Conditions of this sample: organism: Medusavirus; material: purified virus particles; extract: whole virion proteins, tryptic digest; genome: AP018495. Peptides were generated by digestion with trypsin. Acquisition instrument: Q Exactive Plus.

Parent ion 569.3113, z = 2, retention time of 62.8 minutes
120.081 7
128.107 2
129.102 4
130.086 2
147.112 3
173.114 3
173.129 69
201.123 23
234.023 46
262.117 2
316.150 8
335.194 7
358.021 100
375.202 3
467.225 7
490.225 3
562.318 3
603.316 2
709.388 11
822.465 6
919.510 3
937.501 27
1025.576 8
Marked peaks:
147.112  y1
335.194  y3
562.318  y5
709.388  y6
822.465  y7
937.501  y8
201.123  b2
316.150  b3
129.102  y1-H2O
130.086  y1-NH3
173.129  a2
262.117  internal FN
375.202  internal LFN
120.081  imm F
Best hit: TVDLFNLSTK
Estimated confidence: 0.99
Mods: none; Precursor error: +0.3 ppm; Cleavages seen: 6 of 9; Residues whose order the peaks leave open: T1-V2, N6-L7, S8-T9